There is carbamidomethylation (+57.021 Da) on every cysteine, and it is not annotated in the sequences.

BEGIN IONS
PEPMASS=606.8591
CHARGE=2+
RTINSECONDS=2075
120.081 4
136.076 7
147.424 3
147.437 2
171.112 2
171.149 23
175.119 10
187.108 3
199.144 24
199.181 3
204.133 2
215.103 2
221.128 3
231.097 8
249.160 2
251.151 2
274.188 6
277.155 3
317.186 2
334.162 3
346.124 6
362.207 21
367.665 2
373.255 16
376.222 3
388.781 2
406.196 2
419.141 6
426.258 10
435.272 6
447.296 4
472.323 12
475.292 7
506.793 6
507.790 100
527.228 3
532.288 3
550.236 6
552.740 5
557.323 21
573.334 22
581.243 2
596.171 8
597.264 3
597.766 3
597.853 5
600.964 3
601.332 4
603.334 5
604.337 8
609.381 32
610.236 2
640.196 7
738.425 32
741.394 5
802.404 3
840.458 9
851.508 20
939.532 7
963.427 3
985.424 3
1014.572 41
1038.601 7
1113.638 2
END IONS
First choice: VVYLEHVVVR (confidence 99%)
Elemental formula: C57H93N15O14; Monoisotopic mass: 1211.7026 Da; Precursor error: +0.8 ppm; Neutral mass: 1211.704 Da; Residues whose order the peaks leave open: none
What each peak is: 175.119 = y1, 274.188 = y2, 373.255 = y3, 472.323 = y4, 609.381 = y5, 738.425 = y6, 851.508 = y7, 426.258 = y7++, 1014.572 = y8, 507.790 = y8++, 1113.638 = y9, 557.323 = y9++, 199.144 = b2, 362.207 = b3, 475.292 = b4, 604.337 = b5, 741.394 = b6, 840.458 = b7, 939.532 = b8, 1038.601 = b9, 171.149 = a2, 447.296 = a4, 597.853 = precursor-H2O++, 249.160 = internal YL-CO, 277.155 = internal YL, 376.222 = internal VYL, 406.196 = internal YLE, 435.272 = internal HVVV, 136.076 = imm(Y)

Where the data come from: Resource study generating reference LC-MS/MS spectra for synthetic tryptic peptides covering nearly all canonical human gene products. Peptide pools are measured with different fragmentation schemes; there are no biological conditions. MS/MS fragmentation: HCD. The peptides are synthetic standards.